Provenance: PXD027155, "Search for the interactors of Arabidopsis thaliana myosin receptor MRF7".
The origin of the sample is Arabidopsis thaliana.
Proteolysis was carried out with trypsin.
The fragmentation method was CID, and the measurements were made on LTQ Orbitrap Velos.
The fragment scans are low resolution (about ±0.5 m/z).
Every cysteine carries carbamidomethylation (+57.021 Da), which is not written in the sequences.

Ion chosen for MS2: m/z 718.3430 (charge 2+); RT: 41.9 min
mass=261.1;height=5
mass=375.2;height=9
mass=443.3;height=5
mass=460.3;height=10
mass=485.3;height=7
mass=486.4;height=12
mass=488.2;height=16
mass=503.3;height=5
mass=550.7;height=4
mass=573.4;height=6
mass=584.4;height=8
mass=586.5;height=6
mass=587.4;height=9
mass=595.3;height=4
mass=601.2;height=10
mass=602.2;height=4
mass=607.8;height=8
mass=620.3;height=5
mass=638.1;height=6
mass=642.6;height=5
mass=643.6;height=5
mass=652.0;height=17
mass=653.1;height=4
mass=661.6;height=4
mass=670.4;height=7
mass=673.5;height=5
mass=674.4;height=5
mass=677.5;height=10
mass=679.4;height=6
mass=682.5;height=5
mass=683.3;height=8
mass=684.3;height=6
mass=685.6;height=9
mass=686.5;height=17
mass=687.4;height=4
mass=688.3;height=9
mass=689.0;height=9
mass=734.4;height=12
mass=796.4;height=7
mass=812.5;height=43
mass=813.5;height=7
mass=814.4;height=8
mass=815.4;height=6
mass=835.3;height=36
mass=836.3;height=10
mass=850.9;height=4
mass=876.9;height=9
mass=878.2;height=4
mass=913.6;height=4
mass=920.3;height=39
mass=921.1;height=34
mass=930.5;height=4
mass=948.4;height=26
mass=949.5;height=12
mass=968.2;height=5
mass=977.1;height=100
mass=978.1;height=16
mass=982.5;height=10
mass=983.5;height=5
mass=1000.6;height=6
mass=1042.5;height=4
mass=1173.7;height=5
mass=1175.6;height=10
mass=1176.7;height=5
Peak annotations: 261.1 b2, 375.2 b3, 460.3 a4, 488.2 b4, 573.4 a5, 584.4 b5-NH3, 587.4 b11^2+, 620.3 y5, 652.0 b12^2+, 677.5 y6, 734.4 y7, 835.3 y8, 836.3 y8 M+1, 948.4 y9, 949.5 y9 M+1, 1173.7 b11, 1175.6 y11, 1176.7 y11 M+1
ID: LM[Oxidation]NIITGGNKDED
Estimated confidence: 0.99
Mods: oxidation on M2; Monoisotopic mass: 1434.6661 Da; Mass error: +3.8 ppm; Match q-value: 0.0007